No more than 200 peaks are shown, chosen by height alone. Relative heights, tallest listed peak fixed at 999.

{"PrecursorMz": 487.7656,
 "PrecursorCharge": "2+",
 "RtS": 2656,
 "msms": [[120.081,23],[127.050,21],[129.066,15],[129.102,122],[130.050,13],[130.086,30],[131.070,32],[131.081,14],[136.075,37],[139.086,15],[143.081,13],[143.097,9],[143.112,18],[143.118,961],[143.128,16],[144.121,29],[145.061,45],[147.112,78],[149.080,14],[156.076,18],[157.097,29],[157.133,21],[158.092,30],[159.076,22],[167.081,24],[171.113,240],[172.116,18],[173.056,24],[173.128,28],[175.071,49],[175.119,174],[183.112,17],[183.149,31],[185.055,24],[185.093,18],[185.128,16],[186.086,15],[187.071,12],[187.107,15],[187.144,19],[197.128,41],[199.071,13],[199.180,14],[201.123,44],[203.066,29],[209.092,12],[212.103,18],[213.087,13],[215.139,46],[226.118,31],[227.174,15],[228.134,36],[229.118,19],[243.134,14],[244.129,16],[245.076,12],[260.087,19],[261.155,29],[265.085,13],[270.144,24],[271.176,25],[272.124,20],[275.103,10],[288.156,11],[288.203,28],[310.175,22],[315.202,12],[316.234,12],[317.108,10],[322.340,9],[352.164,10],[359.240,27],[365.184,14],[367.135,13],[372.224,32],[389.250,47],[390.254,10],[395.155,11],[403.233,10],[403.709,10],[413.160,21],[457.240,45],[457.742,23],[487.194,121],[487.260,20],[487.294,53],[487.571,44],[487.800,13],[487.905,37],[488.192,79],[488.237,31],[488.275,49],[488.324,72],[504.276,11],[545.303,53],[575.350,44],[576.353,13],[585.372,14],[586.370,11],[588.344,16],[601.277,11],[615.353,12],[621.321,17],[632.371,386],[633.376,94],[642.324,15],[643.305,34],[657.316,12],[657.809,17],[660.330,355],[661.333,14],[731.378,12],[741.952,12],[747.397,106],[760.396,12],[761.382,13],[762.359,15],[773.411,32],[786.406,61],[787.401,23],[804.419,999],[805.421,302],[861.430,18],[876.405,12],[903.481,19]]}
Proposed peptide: AVGDGSVTLR
Match probability: 0.99
Elemental formula: C40H71N13O15
Theoretical neutral mass: 973.5193 Da
Matched intensity: 65%
Backbone bonds with an ion: 8 of 9
Measured neutral mass: 973.517 Da
Peak assignments: 804.419 = y8, 143.118 = a2, 632.371 = y6, 805.421 = y8 13C, 171.113 = b2, 175.119 = y1, 129.102 = int. VG-CO, 747.397 = y7, 633.376 = y6 13C, 786.406 = y8-H2O, 389.250 = y3, 215.139 = int. TL, 145.061 = int. GS, 575.350 = y5, 201.123 = int. VT, 197.128 = int. TL-H2O, 228.134 = b3, 372.224 = y3-NH3, 226.118 = int. GSV-H2O, 158.092 = y1-NH3, 144.121 = a2 13C, 157.097 = int. VG, 288.203 = y2, 173.128 = int. VT-CO, 271.176 = y2-NH3, 173.056 = int. GD, 270.144 = int. SVT-H2O, 127.050 = int. GS-H2O, 272.124 = int. VGD, 187.144 = int. TL-CO, 260.087 = int. DGS, 903.481 = y9, 172.116 = b2 13C, 183.112 = int. VT-H2O, 244.129 = int. GSV, 187.107 = int. SV, 576.353 = y5 13C, 288.156 = int. SVT, 317.108 = int. GDGS, 390.254 = y3 13C

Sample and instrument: Species: Marchantia polymorpha. Proteins were digested with trypsin. The peptide ions were fragmented by HCD; the mass spectrometer was Orbitrap Exploris 480.